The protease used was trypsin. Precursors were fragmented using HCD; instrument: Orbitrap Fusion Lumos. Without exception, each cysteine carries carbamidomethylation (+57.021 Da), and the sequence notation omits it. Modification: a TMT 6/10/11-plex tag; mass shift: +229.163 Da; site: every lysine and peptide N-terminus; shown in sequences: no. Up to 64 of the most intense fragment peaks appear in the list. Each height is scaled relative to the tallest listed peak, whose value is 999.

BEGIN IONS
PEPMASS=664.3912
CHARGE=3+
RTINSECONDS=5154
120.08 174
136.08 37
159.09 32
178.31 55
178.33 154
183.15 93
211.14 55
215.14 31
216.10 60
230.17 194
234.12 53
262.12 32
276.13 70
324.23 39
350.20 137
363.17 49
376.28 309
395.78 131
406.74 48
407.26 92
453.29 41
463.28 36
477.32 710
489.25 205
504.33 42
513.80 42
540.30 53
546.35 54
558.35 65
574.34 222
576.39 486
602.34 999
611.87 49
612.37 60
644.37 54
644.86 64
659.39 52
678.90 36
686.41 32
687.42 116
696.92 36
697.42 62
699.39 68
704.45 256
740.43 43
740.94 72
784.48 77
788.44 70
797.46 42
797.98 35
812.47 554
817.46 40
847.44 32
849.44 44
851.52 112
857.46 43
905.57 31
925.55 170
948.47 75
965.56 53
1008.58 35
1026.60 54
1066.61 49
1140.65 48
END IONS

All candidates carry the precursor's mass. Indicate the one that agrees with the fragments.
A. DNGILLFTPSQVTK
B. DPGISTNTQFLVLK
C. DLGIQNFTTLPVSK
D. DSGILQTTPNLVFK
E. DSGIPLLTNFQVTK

Option E. A count of matched b and y ions gives 4 for A, 3 for B, 1 for C, 3 for D and 14 for E.

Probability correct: 99%
Fragment annotation:
120.08 → imm F
183.15 → int(IP-CO)
211.14 → int(IP)
215.14 → int(LT)
216.10 → int(TN)
230.17 → whole tag
234.12 → int(NF-CO)
262.12 → int(NF)
276.13 → int(FQ)
324.23 → int(IPL)
363.17 → int(TNF)
376.28 → y_1
477.32 → y_2
489.25 → b_3
574.34 → a_4
576.39 → y_3
602.34 → b_4
686.41 → y_10-H2O^2
687.42 → y_4-NH3
699.39 → b_5
704.45 → y_4
784.48 → a_6
812.47 → b_6
851.52 → y_5
925.55 → b_7
965.56 → y_6
1008.58 → b_8-H2O
1026.60 → b_8
1066.61 → y_7
1140.65 → b_9